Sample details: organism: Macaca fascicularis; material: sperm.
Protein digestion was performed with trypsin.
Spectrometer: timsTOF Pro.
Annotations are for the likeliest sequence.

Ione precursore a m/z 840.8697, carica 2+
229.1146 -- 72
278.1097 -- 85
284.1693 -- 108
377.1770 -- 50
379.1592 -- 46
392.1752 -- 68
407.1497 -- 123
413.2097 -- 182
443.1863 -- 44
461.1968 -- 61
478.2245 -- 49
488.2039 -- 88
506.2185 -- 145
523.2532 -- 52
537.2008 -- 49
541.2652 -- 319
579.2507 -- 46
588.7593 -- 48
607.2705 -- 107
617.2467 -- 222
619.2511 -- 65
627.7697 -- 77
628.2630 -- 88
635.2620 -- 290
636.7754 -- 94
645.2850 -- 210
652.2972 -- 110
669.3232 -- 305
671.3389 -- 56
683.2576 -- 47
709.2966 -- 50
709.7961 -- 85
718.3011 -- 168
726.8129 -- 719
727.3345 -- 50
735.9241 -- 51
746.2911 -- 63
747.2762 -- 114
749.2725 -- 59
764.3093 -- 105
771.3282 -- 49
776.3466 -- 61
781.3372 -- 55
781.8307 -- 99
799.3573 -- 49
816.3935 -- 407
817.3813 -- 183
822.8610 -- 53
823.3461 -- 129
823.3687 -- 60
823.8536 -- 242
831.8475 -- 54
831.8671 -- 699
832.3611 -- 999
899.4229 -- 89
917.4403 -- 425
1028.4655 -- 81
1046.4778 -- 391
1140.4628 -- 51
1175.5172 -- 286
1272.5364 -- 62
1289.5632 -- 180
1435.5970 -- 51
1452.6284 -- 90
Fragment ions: y2 284.1693, y3 413.2097, y4 541.2652, y5 669.3232, y6 816.3935, y7 917.4403, y8 1046.4778, y9 1175.5172, y10 1289.5632, y10++ 645.2850, y11 1452.6284, y11++ 726.8129, y12++ 776.3466, b2 229.1146, b3 392.1752, b4 506.2185, b5 635.2620, b6 764.3093, b9 1140.4628, y4-H2O 523.2532, y5-NH3 652.2972, y6-NH3 799.3573, y7-H2O 899.4229, y8-H2O 1028.4655, y9-H2O++ 579.2507, y10-NH3 1272.5364, y10-NH3++ 636.7754, y11-NH3 1435.5970, y11-NH3++ 718.3011, b4-H2O 488.2039, b5-H2O 617.2467, b6-H2O 746.2911, b6-NH3 747.2762, a4 478.2245, p-H2O++ 831.8671, p-NH3++ 832.3611, int. YN 278.1097, int. VYN 377.1770, int. YNE 407.1497
Candidate: EVYNEETFQQEHK, probability 0.99
Modified residues: none
Chemical formula: C73H105N19O27
Calculated mass: 1679.7427 Da
Share of listed intensity explained: 80%
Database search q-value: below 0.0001
Order not shown by the fragments: H12-K13